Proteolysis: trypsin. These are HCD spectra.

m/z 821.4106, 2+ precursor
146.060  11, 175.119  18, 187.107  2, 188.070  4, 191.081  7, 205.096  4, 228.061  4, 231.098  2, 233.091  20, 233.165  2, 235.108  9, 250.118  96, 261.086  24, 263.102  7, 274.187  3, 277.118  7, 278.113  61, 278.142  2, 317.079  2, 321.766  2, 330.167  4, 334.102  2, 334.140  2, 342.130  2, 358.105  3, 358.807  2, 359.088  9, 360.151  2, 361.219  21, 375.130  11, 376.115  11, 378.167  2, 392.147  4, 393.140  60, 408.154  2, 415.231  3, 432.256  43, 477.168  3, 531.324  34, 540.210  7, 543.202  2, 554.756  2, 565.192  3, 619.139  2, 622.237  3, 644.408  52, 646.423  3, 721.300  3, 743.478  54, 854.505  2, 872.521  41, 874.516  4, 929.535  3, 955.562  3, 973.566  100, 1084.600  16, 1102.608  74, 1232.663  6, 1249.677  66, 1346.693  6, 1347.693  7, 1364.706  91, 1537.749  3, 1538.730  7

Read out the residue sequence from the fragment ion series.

The precursor m/z of 821.4106 at charge 2+ translates to a neutral mass of 1640.807 Da.

y series (read from the C-terminus; start 19.018, water plus a proton):
y1 175.119: +156.101 = R
y2 274.187: +99.068 = V
y3 361.219: +87.032 = S
y4 432.256: +71.037 = A
y5 531.324: +99.068 = V
y6 644.408: +113.084 = L/I
y7 743.478: +99.070 = V
y8 872.521: +129.043 = E
y9 973.566: +101.045 = T
y10 1102.608: +129.042 = E
y11 1249.677: +147.069 = F
y12 1364.706: +115.029 = D
From the last y ion up to MH+: 277.11 = tentatively N + Y, order unknown

b ladder, starting at 1.007 for a proton, read from the N-terminus:
b2 278.113: +277.106 = tentatively N + Y, order unknown
b3 393.140: +115.027 = D
b4 540.210: +147.070 = F

So far the sequence reads {277.106}DFETEVLVASVR, with masses in place of the unread parts. Any L could be I.

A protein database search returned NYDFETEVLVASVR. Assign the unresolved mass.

NY weighs 277.106, for the gap of 277.106.
The peptide's calculated mass is 1640.805 Da.

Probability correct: 99%
Fragment assignments:
175.119  y1+
187.107  internal SV
231.098  internal ET
235.108  internal DF-CO
250.118  a2+
261.086  b2-NH3+
263.102  internal DF
274.187  y2+
277.118  internal FE
278.113  b2+
330.167  internal TEV
361.219  y3+
375.130  b3-H2O+
376.115  b3-NH3+
378.167  internal FET
392.147  internal DFE
393.140  b3+
415.231  y4-NH3+
432.256  y4+
531.324  y5+
540.210  b4+
644.408  y6+
743.478  y7+
854.505  y8-H2O+
872.521  y8+
955.562  y9-H2O+
973.566  y9+
1084.600  y10-H2O+
1102.608  y10+
1249.677  y11+
1346.693  y12-H2O+
1347.693  y12-H2O+ iso1
1364.706  y12+